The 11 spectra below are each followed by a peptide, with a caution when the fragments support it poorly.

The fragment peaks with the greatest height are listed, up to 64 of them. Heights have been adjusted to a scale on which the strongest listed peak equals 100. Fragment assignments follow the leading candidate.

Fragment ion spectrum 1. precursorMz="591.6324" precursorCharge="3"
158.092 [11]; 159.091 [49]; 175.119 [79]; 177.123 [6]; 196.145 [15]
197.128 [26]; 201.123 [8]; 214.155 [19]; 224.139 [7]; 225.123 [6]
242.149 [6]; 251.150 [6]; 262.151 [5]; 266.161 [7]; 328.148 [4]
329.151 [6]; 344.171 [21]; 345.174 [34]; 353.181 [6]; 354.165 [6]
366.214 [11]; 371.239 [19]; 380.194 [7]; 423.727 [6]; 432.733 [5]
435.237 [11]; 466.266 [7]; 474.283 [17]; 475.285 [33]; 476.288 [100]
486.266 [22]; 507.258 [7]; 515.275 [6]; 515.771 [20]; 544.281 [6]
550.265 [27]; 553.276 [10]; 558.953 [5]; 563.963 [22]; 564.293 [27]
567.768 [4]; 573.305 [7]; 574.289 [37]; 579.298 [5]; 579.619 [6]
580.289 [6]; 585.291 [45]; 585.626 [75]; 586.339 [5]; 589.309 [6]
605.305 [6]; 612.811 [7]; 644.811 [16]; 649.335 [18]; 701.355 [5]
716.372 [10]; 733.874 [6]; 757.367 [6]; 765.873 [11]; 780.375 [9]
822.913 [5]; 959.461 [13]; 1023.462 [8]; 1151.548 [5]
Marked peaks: 175.119 = y1, 435.237 = y3, 550.265 = y4, 649.335 = y5, 780.375 = y6, 1023.462 = y8, 1151.548 = y9, 644.811 = y10++, 701.355 = y11++, 765.873 = y12++, 242.149 = b2, 432.733 = b7++, 158.092 = y1-NH3, 371.239 = y3-CH4SO, 486.266 = y4-CH4SO, 716.372 = y6-CH4SO, 959.461 = y8-CH4SO, 567.768 = y9-NH3++, 612.811 = y10-CH4SO++, 733.874 = y12-CH4SO++, 757.367 = y12-NH3++, 224.139 = b2-H2O, 225.123 = b2-NH3, 353.181 = b3-H2O, 354.165 = b3-NH3, 466.266 = b4-H2O, 366.214 = b6-H2O++, 423.727 = b7-H2O++, 553.276 = b9-H2O++, 214.155 = a2, 585.291 = prec-H2O+++, 585.626 = prec-NH3+++, 251.150 = LH internal, 266.161 = HK internal, 380.194 = ELH internal
Best hit: QLELHKDQMVDIM[+15.9949]R picked at isotope +1, probability 99%
Molecular formula: C74H126N22O24S2; Calculated mass: 1770.8757 Da; Bond coverage: 11 of 13; Protein's organism: Homo sapiens

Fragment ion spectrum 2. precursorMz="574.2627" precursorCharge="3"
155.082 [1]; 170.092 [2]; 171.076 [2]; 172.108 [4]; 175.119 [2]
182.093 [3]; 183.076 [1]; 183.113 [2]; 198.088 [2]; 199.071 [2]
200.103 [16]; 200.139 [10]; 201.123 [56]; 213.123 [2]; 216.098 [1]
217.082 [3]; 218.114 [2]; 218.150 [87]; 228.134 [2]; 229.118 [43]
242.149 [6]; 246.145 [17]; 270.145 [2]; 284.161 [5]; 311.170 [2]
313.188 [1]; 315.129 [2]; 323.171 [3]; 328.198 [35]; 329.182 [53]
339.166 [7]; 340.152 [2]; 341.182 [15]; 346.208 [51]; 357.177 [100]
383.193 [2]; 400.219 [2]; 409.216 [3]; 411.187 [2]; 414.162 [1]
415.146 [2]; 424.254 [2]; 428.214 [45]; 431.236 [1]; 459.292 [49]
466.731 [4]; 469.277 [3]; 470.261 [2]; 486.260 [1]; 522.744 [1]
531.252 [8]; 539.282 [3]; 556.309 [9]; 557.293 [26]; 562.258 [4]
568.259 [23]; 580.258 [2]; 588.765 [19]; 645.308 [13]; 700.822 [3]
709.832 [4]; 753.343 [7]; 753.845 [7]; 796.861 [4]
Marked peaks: 175.119 = y1, 431.236 = y4, 409.216 = y7++, 466.731 = y8++, 531.252 = y9++, 588.765 = y10++, 645.308 = y11++, 709.832 = y12++, 753.343 = y13++, 796.861 = y14++, 216.098 = b2, 522.744 = y9-NH3++, 580.258 = y10-NH3++, 700.822 = y12-H2O++, 198.088 = b2-H2O, 199.071 = b2-NH3, 414.162 = b4-H2O, 415.146 = b4-NH3, 568.259 = prec-H2O+++, 753.845 = y13++ 13C
Best hit: QSSQ[+0.9840]LDEDRTEAANR, probability 90%
Molecular formula: C66H109N23O31; Calculated mass: 1719.7660 Da; Bond coverage: 10 of 14; Protein's organism: Homo sapiens

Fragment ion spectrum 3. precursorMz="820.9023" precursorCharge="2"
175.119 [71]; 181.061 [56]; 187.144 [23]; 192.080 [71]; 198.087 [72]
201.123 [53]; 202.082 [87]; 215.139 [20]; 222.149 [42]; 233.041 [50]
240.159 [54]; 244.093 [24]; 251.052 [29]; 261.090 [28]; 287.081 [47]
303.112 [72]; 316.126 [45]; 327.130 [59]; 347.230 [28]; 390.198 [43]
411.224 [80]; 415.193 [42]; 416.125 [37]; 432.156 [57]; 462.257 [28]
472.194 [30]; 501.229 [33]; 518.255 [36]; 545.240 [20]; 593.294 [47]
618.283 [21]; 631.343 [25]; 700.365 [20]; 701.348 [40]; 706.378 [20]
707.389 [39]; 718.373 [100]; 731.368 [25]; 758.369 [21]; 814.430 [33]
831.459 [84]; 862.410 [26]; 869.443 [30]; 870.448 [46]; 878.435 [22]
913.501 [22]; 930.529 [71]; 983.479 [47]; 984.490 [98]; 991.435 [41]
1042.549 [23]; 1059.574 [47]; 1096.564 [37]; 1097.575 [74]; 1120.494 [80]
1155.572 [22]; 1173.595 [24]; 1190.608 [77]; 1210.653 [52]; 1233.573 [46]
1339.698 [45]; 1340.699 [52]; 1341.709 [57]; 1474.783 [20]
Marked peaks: 347.230 = y3, 462.257 = y4, 593.294 = y5, 706.378 = y6, 869.443 = y7, 983.479 = y8, 1096.564 = y9, 303.112 = b2, 432.156 = b3, 545.240 = b4
Best hit: C[+71.0371]QELLNYIMDTVK, probability 40%; alternatively none of these, probability 60%

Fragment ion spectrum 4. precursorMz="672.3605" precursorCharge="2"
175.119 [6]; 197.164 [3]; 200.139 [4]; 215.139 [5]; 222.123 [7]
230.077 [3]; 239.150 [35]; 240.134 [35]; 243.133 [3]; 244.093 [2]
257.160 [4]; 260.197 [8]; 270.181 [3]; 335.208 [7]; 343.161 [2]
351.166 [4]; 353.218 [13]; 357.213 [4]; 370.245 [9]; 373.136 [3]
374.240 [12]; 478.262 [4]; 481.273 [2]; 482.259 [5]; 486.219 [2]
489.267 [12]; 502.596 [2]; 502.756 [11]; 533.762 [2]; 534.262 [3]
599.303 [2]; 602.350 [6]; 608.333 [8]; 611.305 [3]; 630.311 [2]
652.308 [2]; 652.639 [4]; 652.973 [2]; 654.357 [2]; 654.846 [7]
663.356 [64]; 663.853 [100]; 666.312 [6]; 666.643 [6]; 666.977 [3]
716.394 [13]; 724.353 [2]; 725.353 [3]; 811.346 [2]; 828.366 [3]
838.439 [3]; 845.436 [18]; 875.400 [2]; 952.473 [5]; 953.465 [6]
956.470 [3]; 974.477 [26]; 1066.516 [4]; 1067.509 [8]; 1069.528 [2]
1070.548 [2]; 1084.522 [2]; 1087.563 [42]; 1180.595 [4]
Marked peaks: 260.197 = y2, 374.240 = y3, 489.267 = y4, 602.350 = y5, 716.394 = y6, 845.436 = y7, 974.477 = y8, 1087.563 = y9, 608.333 = y10++, 257.160 = b2, 370.245 = b3, 1084.522 = b9, 599.303 = b10++, 357.213 = y3-NH3, 956.470 = y8-H2O, 239.150 = b2-H2O, 240.134 = b2-NH3, 353.218 = b3-NH3, 481.273 = b4-H2O, 482.259 = b4-NH3, 611.305 = b5-NH3, 725.353 = b6-NH3, 952.473 = b8-H2O, 953.465 = b8-NH3, 1066.516 = b9-H2O, 1067.509 = b9-NH3, 533.762 = b9-H2O++, 663.356 = prec-H2O++, 663.853 = prec-NH3++, 215.139 = LE-CO internal, 230.077 = DN internal, 243.133 = LE internal, 244.093 = EN internal, 343.161 = NID internal, 373.136 = EEN internal, 486.219 = LEEN internal, 534.262 = b9-H2O++ 13C
Best hit: QKLEENIDNIK, probability 99%
Molecular formula: C57H98N16O21; Calculated mass: 1342.7092 Da; Bond coverage: 10 of 10; Protein's organism: Homo sapiens

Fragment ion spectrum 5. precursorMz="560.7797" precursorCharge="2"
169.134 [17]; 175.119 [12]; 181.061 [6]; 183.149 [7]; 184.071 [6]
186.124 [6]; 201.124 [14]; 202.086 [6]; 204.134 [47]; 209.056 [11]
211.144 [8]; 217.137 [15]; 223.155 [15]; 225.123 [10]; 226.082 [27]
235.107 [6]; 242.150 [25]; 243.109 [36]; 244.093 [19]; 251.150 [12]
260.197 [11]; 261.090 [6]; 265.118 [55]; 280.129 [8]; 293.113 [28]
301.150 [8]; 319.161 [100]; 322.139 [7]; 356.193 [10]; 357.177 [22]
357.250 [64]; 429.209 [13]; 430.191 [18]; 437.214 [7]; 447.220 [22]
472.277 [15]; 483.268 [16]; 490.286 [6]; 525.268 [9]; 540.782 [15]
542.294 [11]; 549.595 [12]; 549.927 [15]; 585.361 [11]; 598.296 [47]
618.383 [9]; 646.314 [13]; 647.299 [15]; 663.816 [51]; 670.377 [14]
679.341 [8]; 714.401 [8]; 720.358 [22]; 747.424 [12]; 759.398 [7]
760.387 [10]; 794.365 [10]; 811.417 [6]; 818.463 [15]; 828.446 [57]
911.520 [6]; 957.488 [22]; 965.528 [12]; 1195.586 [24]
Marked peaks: 260.197 = y2, 357.250 = y3, 472.277 = y4, 585.361 = y5, 714.401 = y6, 828.446 = y7, 957.488 = y8, 293.113 = b2, 811.417 = y7-NH3, 265.118 = a2, 357.177 = NEL internal
Best hit: YENELDPLK, probability 99%
Molecular formula: C50H77N11O18; Calculated mass: 1119.5448 Da; Bond coverage: 7 of 8; Protein's organism: Homo sapiens

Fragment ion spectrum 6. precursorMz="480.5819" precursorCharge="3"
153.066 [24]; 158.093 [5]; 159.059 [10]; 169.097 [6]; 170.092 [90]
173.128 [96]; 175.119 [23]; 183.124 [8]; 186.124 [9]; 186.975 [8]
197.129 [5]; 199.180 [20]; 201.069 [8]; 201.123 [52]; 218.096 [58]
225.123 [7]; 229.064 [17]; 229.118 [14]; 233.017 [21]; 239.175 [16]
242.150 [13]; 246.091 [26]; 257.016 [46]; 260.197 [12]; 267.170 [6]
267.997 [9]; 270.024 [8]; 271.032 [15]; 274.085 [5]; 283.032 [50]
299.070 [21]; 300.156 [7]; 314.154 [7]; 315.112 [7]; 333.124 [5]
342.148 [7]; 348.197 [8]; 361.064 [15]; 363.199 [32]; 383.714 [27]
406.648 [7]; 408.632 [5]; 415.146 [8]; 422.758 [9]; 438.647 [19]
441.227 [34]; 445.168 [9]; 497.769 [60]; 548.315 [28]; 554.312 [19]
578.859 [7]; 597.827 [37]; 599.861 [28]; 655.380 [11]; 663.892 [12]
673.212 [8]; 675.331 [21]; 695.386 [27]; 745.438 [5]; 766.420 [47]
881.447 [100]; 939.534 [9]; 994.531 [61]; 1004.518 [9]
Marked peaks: 175.119 = y1, 363.199 = y3, 548.315 = y4, 695.386 = y5, 348.197 = y5++, 766.420 = y6, 383.714 = y6++, 881.447 = y7, 441.227 = y7++, 994.531 = y8, 497.769 = y8++, 554.312 = y9++, 597.827 = y10++, 246.091 = b2, 333.124 = b3, 158.093 = y1-NH3, 229.064 = b2-NH3, 315.112 = b3-H2O, 218.096 = a2, 173.128 = SI-CO internal, 201.123 = SI internal, 229.118 = ID internal, 300.156 = IDA internal
Best hit: NMSIIDAFK[+57.0215]STR, probability 90%
Molecular formula: C61H102N18O20S; Calculated mass: 1438.7238 Da; Bond coverage: 9 of 11; Protein's organism: Homo sapiens

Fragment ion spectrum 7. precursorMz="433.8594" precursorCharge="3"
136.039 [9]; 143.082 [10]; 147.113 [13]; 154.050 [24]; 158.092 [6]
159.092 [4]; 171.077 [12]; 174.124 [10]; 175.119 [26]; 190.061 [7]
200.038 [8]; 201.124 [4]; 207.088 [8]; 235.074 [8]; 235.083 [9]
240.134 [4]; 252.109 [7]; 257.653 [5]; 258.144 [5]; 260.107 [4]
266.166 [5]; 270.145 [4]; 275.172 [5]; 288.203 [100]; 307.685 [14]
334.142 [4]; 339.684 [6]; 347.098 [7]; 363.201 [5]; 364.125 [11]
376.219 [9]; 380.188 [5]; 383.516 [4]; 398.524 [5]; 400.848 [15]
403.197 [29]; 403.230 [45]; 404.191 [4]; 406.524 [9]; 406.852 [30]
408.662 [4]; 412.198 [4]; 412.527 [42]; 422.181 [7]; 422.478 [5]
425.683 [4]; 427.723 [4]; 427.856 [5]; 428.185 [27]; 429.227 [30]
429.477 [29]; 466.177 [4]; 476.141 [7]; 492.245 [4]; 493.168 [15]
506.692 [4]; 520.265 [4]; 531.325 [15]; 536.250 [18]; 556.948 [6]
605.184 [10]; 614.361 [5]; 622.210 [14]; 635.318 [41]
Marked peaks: 175.119 = y1, 288.203 = y2, 403.230 = y3, 531.325 = y4, 266.166 = y4++, 339.684 = y5++, 235.083 = b2, 364.125 = b3, 493.168 = b4, 622.210 = b5, 506.692 = b8++, 158.092 = y1-NH3, 257.653 = y4-NH3++, 614.361 = y5-CH4SO, 307.685 = y5-CH4SO++, 347.098 = b3-NH3, 476.141 = b4-NH3, 605.184 = b5-NH3, 207.088 = a2, 412.527 = prec-CH4SO+++, 427.856 = prec-H2O+++, 428.185 = prec-NH3+++
Best hit: N[-17.0265]HEEEM[+15.9949]KDLR, probability 50%; alternatively none of these, probability 50%

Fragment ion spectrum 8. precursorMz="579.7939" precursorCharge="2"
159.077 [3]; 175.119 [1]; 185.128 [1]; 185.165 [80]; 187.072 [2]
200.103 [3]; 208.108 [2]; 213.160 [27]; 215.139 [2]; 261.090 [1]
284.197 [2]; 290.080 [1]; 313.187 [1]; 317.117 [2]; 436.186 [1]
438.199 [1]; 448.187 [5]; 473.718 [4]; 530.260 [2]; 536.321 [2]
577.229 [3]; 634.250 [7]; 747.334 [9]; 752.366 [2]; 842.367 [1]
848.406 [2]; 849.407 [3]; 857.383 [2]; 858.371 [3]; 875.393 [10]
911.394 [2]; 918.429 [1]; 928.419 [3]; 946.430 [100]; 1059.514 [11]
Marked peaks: 436.186 = y3, 634.250 = y5, 747.334 = y6, 875.393 = y7, 438.199 = y7++, 946.430 = y8, 473.718 = y8++, 1059.514 = y9, 530.260 = y9++, 213.160 = b2, 284.197 = b3, 857.383 = y7-H2O, 858.371 = y7-NH3, 928.419 = y8-H2O, 185.165 = a2, 185.128 = IA internal, 200.103 = AQ internal, 290.080 = C[+57.0215]E internal, 313.187 = IAQ internal
Best hit: VIAQLSE[-18.0106]C[+57.0215]EK, probability 45%; alternatively VIAQLS[-18.0106]EC[+57.0215]EK, probability 40%; alternatively none of these, probability 15%
Protein's organism: Homo sapiens

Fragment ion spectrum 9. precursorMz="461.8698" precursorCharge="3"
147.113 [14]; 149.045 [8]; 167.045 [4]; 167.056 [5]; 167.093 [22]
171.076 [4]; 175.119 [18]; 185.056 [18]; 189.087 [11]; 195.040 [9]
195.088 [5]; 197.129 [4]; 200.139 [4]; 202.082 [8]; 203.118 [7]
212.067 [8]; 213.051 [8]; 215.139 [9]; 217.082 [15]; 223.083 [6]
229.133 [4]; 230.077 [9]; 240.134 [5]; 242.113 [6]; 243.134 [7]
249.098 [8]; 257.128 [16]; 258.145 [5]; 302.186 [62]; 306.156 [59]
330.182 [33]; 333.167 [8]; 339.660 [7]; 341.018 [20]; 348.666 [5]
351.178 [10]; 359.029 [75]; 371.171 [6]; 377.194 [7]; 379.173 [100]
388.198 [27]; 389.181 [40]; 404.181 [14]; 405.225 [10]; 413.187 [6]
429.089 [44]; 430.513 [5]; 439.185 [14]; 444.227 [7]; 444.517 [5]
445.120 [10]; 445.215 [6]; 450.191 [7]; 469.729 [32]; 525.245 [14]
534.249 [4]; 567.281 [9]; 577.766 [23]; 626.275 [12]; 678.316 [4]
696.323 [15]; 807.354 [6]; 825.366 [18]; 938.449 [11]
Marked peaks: 147.113 = y1, 439.185 = y3, 567.281 = y4, 696.323 = y5, 348.666 = y5++, 825.366 = y6, 413.187 = y6++, 938.449 = y7, 469.729 = y7++, 534.249 = y8++, 577.766 = y9++, 230.077 = b2, 258.145 = y2-H2O, 678.316 = y5-H2O, 339.660 = y5-H2O++, 807.354 = y6-H2O, 404.181 = y6-H2O++, 525.245 = y8-H2O++, 626.275 = y10-NH3++, 212.067 = b2-H2O, 213.051 = b2-NH3, 202.082 = a2
Best hit: DNSELEEKM[+31.9898]EK, probability 90%
Molecular formula: C54H90N14O26S; Calculated mass: 1382.5871 Da; Bond coverage: 8 of 10; Protein's organism: Homo sapiens

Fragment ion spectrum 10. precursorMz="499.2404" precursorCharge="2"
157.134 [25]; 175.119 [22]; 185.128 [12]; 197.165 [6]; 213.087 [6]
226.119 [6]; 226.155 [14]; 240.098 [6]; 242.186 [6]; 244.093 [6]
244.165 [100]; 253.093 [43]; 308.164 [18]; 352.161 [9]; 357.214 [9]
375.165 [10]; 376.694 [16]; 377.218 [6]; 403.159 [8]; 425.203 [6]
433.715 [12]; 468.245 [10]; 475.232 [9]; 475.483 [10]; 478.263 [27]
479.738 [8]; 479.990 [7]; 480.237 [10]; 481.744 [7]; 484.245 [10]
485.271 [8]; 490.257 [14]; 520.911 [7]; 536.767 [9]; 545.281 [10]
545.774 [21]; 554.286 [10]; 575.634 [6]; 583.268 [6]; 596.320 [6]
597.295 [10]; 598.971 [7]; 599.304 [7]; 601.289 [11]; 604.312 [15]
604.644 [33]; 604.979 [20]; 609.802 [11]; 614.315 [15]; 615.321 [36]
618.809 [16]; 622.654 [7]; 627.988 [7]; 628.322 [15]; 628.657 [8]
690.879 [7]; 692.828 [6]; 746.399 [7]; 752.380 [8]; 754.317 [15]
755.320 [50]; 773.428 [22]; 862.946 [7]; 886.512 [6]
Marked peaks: -
Best hit: not identified

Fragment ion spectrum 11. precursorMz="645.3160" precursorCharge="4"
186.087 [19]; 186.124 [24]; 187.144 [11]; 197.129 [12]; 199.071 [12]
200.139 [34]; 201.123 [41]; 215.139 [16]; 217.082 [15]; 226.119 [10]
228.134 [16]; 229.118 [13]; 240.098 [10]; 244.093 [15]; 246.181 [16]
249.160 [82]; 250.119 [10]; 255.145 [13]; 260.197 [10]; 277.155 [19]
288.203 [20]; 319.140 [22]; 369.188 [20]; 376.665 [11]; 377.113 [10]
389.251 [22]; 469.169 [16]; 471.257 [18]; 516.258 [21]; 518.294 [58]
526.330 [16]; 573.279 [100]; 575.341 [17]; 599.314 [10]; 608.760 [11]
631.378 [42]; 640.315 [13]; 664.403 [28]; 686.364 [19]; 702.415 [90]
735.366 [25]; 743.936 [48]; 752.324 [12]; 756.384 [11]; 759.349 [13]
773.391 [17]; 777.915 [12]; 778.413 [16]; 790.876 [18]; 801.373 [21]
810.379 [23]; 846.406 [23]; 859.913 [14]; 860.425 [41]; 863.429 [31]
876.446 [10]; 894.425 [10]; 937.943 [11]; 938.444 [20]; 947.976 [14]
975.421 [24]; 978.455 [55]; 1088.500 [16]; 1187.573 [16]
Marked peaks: 255.145 = y2, 369.188 = y3, 516.258 = y4, 573.279 = y5, 686.364 = y6, 773.391 = y7, 860.425 = y8, 471.257 = b4, 599.314 = b5, 759.349 = b6, 975.421 = b8, 1088.500 = b9, 1187.573 = b10, 810.379 = b13++, 859.913 = b14++, 250.119 = y4-NH3++, 226.119 = b2-NH3, 801.373 = b13-H2O++, 894.425 = b15-H2O++, 937.943 = b16-H2O++, 319.140 = GFN internal, 377.113 = C[+57.0215]SE internal, 938.444 = b16-H2O++ 13C
Best hit: KNIDQC[+57.0215]SEIVK[+57.0215]C[+57.0215]SVSSLGFNVH, probability 75%; alternatively none of these, probability 25%

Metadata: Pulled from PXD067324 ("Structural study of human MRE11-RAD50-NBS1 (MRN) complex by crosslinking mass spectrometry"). The specimen is from Homo sapiens. Crosslinking mass spectrometry of purified recombinant human MRE11-RAD50-NBS1 (MRN) complex bound to DNA in the presence of ATM, to support cryo-EM structural models of DNA end sensing. One crosslinked gel sample was injected twice with two stepped collision energy settings. Digestion: trypsin. MS/MS acquired on Orbitrap Exploris 480. The software merged each recognised isotope cluster into one peak at charge 1.